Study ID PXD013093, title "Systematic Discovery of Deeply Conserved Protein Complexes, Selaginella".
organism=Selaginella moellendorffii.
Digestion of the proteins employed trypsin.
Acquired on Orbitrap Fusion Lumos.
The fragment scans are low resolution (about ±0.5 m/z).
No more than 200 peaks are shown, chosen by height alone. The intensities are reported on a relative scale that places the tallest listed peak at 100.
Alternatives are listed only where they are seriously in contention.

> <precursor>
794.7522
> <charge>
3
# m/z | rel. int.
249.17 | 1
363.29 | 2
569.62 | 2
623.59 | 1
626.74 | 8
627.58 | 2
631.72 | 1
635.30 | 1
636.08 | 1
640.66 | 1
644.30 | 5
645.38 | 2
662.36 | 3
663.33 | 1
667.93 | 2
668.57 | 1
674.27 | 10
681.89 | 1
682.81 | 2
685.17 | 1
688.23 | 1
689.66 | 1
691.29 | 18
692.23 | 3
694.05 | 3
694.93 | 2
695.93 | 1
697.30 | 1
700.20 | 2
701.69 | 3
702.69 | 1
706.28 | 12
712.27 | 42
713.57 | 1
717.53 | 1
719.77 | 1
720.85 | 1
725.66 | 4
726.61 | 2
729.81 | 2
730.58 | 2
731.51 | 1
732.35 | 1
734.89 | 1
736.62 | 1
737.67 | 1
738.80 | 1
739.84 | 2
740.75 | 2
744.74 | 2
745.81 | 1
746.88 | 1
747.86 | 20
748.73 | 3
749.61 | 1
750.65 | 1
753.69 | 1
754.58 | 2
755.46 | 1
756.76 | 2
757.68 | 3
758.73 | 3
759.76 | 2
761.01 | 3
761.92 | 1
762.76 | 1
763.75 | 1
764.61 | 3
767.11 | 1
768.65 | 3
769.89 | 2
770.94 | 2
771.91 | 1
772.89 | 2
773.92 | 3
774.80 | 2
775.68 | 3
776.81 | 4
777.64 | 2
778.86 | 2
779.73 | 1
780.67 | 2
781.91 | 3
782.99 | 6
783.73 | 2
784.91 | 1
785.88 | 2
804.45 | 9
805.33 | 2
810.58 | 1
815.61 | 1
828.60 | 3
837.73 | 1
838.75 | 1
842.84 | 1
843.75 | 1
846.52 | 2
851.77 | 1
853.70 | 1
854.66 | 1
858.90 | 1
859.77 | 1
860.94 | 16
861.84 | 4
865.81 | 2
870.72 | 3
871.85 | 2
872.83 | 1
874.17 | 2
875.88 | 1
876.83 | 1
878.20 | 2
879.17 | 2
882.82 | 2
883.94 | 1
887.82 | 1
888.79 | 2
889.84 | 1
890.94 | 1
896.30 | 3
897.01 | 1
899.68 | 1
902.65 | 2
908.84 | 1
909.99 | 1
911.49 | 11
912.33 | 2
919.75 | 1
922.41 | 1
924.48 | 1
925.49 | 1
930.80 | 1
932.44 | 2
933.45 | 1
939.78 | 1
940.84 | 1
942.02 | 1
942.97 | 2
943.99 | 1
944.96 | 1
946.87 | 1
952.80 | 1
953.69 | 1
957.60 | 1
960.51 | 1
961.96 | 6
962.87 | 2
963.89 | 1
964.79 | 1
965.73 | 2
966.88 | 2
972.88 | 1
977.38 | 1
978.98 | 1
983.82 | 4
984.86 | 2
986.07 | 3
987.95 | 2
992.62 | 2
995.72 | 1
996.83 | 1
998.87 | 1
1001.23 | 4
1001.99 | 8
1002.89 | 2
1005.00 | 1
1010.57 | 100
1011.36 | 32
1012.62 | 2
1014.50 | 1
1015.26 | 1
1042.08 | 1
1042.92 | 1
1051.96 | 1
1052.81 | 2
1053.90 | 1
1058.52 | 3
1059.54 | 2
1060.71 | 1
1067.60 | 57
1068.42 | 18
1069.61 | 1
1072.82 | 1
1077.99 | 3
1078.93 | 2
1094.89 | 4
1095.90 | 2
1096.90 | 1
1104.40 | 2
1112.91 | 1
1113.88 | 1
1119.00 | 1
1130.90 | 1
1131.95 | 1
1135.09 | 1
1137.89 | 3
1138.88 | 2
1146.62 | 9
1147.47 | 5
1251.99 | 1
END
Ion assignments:
mz,ion
626.74,y11²⁺
691.29,y12²⁺ +E
747.86,y13²⁺ +L
804.45,y14²⁺ +L
860.94,y15²⁺ +L
911.49,y16²⁺ +T
961.96,y17²⁺ +T
1010.57,y18²⁺ +P
674.27,y18³⁺
1067.60,y19²⁺ +N
712.27,y19³⁺
662.36,b6
706.28,y19-H2O³⁺
644.30,b6-H2O
645.38,b6-H2O+i
663.33,b6+i
Assignment: TFNPTTLLLENPTTIVQ[+0.9840]DAHR - 75% or TFNPTTLLLEN[+0.9840]PTTIVQDAHR - 15%
The doubt is over which residue is modified.